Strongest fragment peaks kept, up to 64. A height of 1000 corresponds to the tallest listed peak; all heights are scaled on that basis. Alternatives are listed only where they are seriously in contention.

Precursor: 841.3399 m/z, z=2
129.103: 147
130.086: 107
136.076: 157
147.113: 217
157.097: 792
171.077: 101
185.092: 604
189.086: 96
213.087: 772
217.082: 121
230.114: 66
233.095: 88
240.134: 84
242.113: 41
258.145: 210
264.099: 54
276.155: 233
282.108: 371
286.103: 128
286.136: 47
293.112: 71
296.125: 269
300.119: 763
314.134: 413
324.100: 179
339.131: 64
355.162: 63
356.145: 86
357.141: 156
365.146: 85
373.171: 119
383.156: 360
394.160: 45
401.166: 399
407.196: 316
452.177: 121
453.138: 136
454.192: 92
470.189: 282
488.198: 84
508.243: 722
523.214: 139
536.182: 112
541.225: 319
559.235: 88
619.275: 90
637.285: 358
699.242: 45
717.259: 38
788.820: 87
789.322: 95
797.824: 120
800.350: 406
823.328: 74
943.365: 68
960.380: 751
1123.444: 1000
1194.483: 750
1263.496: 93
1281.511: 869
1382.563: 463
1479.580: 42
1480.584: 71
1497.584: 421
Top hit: SPDTSAYC(+57.02)YETMEK
Estimated probability: 0.99
PTMs: carbamidomethylation on C8
Share of listed intensity explained: 89%
Source protein: Microtubule-associated protein 1B (Map1b, P14873)
Species: Mus musculus
Order taken from the database: none
Fragment annotation: y1-H2O = 129.10; y1-NH3 = 130.09; Imm-Y = 136.08; y1 = 147.11; a2 = 157.10; int TS-H2O = 171.08; b2 = 185.09; int TS = 189.09; int PD = 213.09; int DT = 217.08; int TM = 233.10; y2-H2O = 258.15; y2 = 276.16; b3-H2O = 282.11; int YE = 293.11; int PDT-H2O = 296.13; b3 = 300.12; int PDT = 314.13; int YC(+57.02) = 324.10; a4 = 373.17; b4-H2O = 383.16; int YET = 394.16; b4 = 401.17; y3 = 407.20; b5-H2O = 470.19; b5 = 488.20; y4 = 508.24; b6-H2O = 541.23; b6 = 559.24; y5-H2O = 619.28; y5 = 637.29; y13-H2O²⁺ = 788.82; y13-H2O²⁺ isotope = 789.32; y13²⁺ = 797.82; y6 = 800.35; y7 = 960.38; y8 = 1123.44; y9 = 1194.48; y10-H2O = 1263.50; y10 = 1281.51; y11 = 1382.56; y12-H2O = 1479.58; y12-H2O isotope = 1480.58; y12 = 1497.58

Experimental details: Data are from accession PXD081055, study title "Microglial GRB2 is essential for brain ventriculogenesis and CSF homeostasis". Derived from Mus musculus. Experimental condition: material: whole brain; genotype: microglia-specific Grb2 knockout (Cx3cr1-Cre Grb2 fl/fl); health: hydrocephalus. Peptides were generated by digestion with trypsin. Measured on Q Exactive Plus (HCD).